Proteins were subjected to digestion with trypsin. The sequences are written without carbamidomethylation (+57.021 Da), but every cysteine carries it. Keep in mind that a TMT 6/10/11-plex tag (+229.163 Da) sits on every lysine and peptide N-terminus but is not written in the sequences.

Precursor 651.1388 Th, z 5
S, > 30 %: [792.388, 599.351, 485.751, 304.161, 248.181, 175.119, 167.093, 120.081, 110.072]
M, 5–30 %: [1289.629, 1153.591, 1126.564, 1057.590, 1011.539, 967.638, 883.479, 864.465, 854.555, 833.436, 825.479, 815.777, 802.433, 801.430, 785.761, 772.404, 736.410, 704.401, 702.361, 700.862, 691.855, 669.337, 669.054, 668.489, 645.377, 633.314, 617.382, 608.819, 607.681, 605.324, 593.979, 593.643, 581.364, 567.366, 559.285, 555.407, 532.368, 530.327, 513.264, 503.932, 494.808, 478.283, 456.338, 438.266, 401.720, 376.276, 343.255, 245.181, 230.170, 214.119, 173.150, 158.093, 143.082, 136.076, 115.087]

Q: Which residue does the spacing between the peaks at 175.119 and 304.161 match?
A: Here the gap is 129.042, a match for glutamate (E) with its residue mass of 129.043.

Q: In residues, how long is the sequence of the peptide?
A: It has 27 residues.

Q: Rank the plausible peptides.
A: FGGNVEHFVPSHVAAALYDQFHPVVER (confidence 99%)

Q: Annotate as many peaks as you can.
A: y1+ (175.119); y2+ (304.161); y5+ (599.351); y6+ (736.410); y7+ (883.479); y8+ (1011.539); y9+ (1126.564); y10+ (1289.629); b4+ (605.324); b6+ (833.436); b7++ (485.751); b8++ (559.285); b9++ (608.819); b11++ (700.862); b12+++ (513.264); b15+++ (593.643); y1-NH3+ (158.093); b11-H2O++ (691.855); internal AA-CO (115.087); internal AA (143.082); internal NV (214.119); imm. H (110.072); imm. F (120.081); imm. Y (136.076); cleaved tag (230.170); b15+++ iso1 (593.979)

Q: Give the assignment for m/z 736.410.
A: Peak m/z 736.410 -> y6+: the last 6 residues (HPVVER), charge 1+.

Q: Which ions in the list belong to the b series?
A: b4, b6, b7, b8, b9, b11, b12 and b15.

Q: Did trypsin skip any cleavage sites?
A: Missed sites: 0.